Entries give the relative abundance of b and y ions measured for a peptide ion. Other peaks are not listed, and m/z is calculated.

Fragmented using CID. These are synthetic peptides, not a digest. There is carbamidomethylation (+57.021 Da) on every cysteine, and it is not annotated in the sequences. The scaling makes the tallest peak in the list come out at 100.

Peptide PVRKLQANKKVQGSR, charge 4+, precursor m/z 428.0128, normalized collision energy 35
-----
  [175.119,5.0] (y1)
  [197.128,2.0] (b2)
  [225.470,2.0] (y6^3)
  [241.166,4.0] (b4^2)
  [262.151,4.0] (y2)
  [268.168,1.0] (y7^3)
  [273.653,9.0] (y5^2)
  [297.708,14.0] (b5^2)
  [306.182,6.0] (y8^3)
  [319.172,43.0] (y3)
  [329.861,4.0] (y9^3)
  [337.701,18.0] (y6^2)
  [345.886,1.0] (b9^3)
  [353.230,29.0] (b3)
  [361.737,5.0] (b6^2)
  [372.548,3.0] (y10^3)
  [388.584,100.0] (b10^3)
  [397.256,12.0] (b7^2)
  [401.748,16.0] (y7^2)
  [410.242,27.0] (y11^3)
  [421.607,31.0] (b11^3)
  [447.231,66.0] (y4)
  [452.941,10.0] (y12^3)
  [454.277,8.0] (b8^2)
  [458.770,36.0] (y8^2)
  [464.293,6.0] (b12^3)
  [481.325,14.0] (b4)
  [483.300,3.0] (b13^3)
  [494.288,55.0] (y9^2)
  [504.974,33.0] (y13^3)
  [512.311,12.0] (b14^3)
  [518.325,79.0] (b9^2)
  [537.997,76.0] (y14^3)
  [546.299,56.0] (y5)
  [558.318,11.0] (y10^2)
  [582.372,29.0] (b10^2)
  [594.409,8.0] (b5)
  [614.860,4.0] (y11^2)
  [631.906,6.0] (b11^2)
  [674.394,13.0] (y6)
  [678.907,2.0] (y12^2)
  [722.467,4.0] (b6)
  [793.504,3.0] (b7)
  [907.547,2.0] (b8)
-----

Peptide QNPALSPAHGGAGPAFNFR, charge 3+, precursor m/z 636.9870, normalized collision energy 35
-----
  [243.109,6.0] (b2)
  [340.162,1.0] (b3)
  [376.198,5.0] (y6^2)
  [404.709,4.0] (y7^2)
  [411.199,1.0] (b4)
  [436.230,6.0] (y3)
  [440.227,1.0] (y8^2)
  [458.735,1.0] (b9^2)
  [468.738,2.0] (y9^2)
  [487.246,2.0] (b10^2)
  [515.757,2.0] (b11^2)
  [524.283,8.0] (b5)
  [551.275,4.0] (b12^2)
  [565.778,8.0] (y11^2)
  [579.786,3.0] (b13^2)
  [583.299,4.0] (y4)
  [601.297,5.0] (y12^2)
  [611.315,4.0] (b6)
  [628.313,20.0] (b14^2)
  [649.823,23.0] (y13^2)
  [654.336,3.0] (y5)
  [663.831,6.0] (b15^2)
  [693.339,70.0] (y14^2)
  [708.367,1.0] (b7)
  [749.881,22.0] (y15^2)
  [751.389,15.0] (y6)
  [785.400,7.0] (y16^2)
  [808.410,11.0] (y7)
  [833.926,100.0] (y17^2)
  [879.447,2.0] (y8)
  [890.948,2.0] (y18^2)
  [916.464,2.0] (b9)
  [936.469,4.0] (y9)
  [993.490,8.0] (y10)
-----

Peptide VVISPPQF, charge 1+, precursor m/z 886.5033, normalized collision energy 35
-----
  [391.198,12.0] (y3)
  [488.250,100.0] (y4)
  [496.313,2.0] (b5)
  [575.282,37.0] (y5)
  [688.366,5.0] (y6)
  [721.424,8.0] (b7)
-----

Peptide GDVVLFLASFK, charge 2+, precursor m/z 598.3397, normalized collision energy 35
-----
  [272.124,17.0] (b3)
  [294.181,11.0] (y2)
  [371.193,25.0] (b4)
  [381.213,98.0] (y3)
  [452.250,46.0] (y4)
  [462.781,2.0] (y8^2)
  [484.277,50.0] (b5)
  [512.315,10.0] (y9^2)
  [565.334,24.0] (y5)
  [569.829,2.0] (y10^2)
  [631.345,19.0] (b6)
  [712.403,82.0] (y6)
  [744.429,41.0] (b7)
  [815.466,100.0] (b8)
  [825.487,72.0] (y7)
  [902.498,17.0] (b9)
  [924.555,31.0] (y8)
  [1023.624,3.0] (y9)
  [1049.567,2.0] (b10)
-----

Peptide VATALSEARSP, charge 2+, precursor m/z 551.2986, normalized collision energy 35
-----
  [171.113,2.4] (b2)
  [203.103,33.7] (y2)
  [272.160,6.0] (b3)
  [343.198,7.2] (b4)
  [359.204,25.3] (y3)
  [380.203,2.4] (y7^2)
  [430.241,48.2] (y4)
  [450.251,12.0] (b9^2)
  [456.282,45.8] (b5)
  [466.246,22.9] (y9^2)
  [493.767,42.2] (b10^2)
  [501.764,2.4] (y10^2)
  [543.314,96.4] (b6)
  [559.283,28.9] (y5)
  [646.315,100.0] (y6)
  [672.356,19.3] (b7)
  [743.393,13.3] (b8)
  [759.400,34.9] (y7)
  [830.437,10.8] (y8)
  [899.495,100.0] (b9)
  [931.484,13.3] (y9)
  [986.527,67.5] (b10)
-----

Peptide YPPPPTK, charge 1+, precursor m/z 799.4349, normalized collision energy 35
-----
  [345.213,8.0] (y3)
  [358.176,2.0] (b3)
  [442.266,25.0] (y4)
  [455.229,2.0] (b4)
  [539.319,100.0] (y5)
  [636.372,20.0] (y6)
  [653.329,2.0] (b6)
-----

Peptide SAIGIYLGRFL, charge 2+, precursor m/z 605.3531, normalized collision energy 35
-----
  [272.160,9.0] (b3)
  [279.170,4.0] (y2)
  [303.192,3.0] (y5^2)
  [329.182,16.0] (b4)
  [384.724,7.0] (y6^2)
  [435.271,17.0] (y3)
  [441.266,5.0] (y7^2)
  [442.266,43.0] (b5)
  [466.272,10.0] (b9^2)
  [469.777,79.0] (y8^2)
  [492.293,100.0] (y4)
  [526.319,29.0] (y9^2)
  [561.837,21.0] (y10^2)
  [718.413,44.0] (b7)
  [768.440,77.0] (y6)
  [775.435,11.0] (b8)
  [881.524,6.0] (y7)
  [931.536,9.0] (b9)
  [938.546,34.0] (y8)
  [1078.604,3.0] (b10)
-----

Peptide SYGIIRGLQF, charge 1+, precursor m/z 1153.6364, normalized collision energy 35
-----
  [421.208,12.0] (b4)
  [464.250,1.0] (y4)
  [534.292,8.0] (b5)
  [620.352,12.0] (y5)
  [690.393,66.0] (b6)
  [733.436,9.0] (y6)
  [747.415,9.0] (b7)
  [846.520,5.0] (y7)
  [860.499,26.0] (b8)
  [903.541,14.0] (y8)
  [988.557,100.0] (b9)
  [1066.604,6.0] (y9)
-----

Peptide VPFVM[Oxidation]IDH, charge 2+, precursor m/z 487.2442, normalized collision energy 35
-----
  [156.077,3.0] (y1)
  [197.128,4.0] (b2)
  [271.104,1.0] (y2)
  [344.197,3.0] (b3)
  [384.188,1.0] (y3)
  [389.184,10.0] (y6^2)
  [437.710,100.0] (y7^2)
  [443.265,3.0] (b4)
  [531.223,7.0] (y4)
  [630.292,6.0] (y5)
  [777.360,16.0] (y6)
  [818.412,6.0] (b7)
  [874.413,3.0] (y7)
-----

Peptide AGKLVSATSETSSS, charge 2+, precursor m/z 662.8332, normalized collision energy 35
-----
  [193.082,1.1] (y2)
  [257.161,4.3] (b3)
  [280.114,3.2] (y3)
  [314.195,1.1] (b7^2)
  [370.245,9.6] (b4)
  [381.162,8.5] (y4)
  [408.235,2.1] (b9^2)
  [469.313,93.6] (b5)
  [510.204,4.3] (y5)
  [523.280,8.5] (b11^2)
  [556.345,27.7] (b6)
  [566.796,18.1] (b12^2)
  [597.236,23.4] (y6)
  [598.804,10.6] (y12^2)
  [610.312,38.3] (b13^2)
  [627.382,44.7] (b7)
  [698.284,34.0] (y7)
  [728.430,27.7] (b8)
  [769.321,24.5] (y8)
  [815.462,8.5] (b9)
  [856.353,100.0] (y9)
  [944.505,33.0] (b10)
  [955.421,12.8] (y10)
  [1045.552,19.2] (b11)
  [1068.505,5.3] (y11)
  [1132.584,14.9] (b12)
-----

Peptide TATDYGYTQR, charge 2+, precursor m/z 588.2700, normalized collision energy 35
-----
  [173.092,7.1] (b2)
  [274.140,7.1] (b3)
  [303.178,7.1] (y2)
  [389.167,17.9] (b4)
  [394.190,7.1] (y6^2)
  [404.225,42.8] (y3)
  [502.228,92.9] (y8^2)
  [537.746,7.1] (y9^2)
  [552.230,32.2] (b5)
  [567.289,25.0] (y4)
  [609.251,7.1] (b6)
  [624.310,100.0] (y5)
  [772.315,17.9] (b7)
  [787.373,57.1] (y6)
  [873.362,3.6] (b8)
  [902.400,32.2] (y7)
  [1003.448,67.9] (y8)
-----

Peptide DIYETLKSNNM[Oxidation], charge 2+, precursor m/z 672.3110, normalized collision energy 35
-----
  [229.118,8.0] (b2)
  [280.096,11.0] (y2)
  [392.182,15.0] (b3)
  [394.139,9.0] (y3)
  [481.171,37.0] (y4)
  [521.224,26.0] (b4)
  [558.255,94.0] (y9^2)
  [589.788,3.0] (b10^2)
  [609.266,100.0] (y5)
  [614.798,12.0] (y10^2)
  [622.272,29.0] (b5)
  [722.350,40.0] (y6)
  [735.356,63.0] (b6)
  [823.398,58.0] (y7)
  [863.451,9.0] (b7)
  [950.483,9.0] (b8)
  [952.440,28.0] (y8)
  [1064.526,12.0] (b9)
  [1115.504,15.0] (y9)
  [1178.569,16.0] (b10)
-----

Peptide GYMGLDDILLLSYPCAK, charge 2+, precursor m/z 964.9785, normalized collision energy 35
-----
  [378.181,3.0] (y3)
  [409.154,1.0] (b4)
  [475.233,65.0] (y4)
  [476.252,7.0] (y8^2)
  [522.238,4.0] (b5)
  [532.794,1.0] (y9^2)
  [637.265,4.0] (b6)
  [638.297,62.0] (y5)
  [704.363,1.0] (y12^2)
  [725.329,100.0] (y6)
  [752.292,3.0] (b7)
  [838.413,56.0] (y7)
  [854.936,7.0] (y15^2)
  [865.376,16.0] (b8)
  [936.468,3.0] (y16^2)
  [951.497,38.0] (y8)
  [978.460,9.0] (b9)
  [1064.581,35.0] (y9)
  [1091.544,33.0] (b10)
  [1177.665,9.0] (y10)
  [1204.628,54.0] (b11)
  [1291.660,42.0] (b12)
  [1292.692,26.0] (y11)
  [1407.719,13.0] (y12)
  [1454.724,14.0] (b13)
  [1520.803,1.0] (y13)
  [1577.824,3.0] (y14)
  [1782.844,3.0] (b16)
-----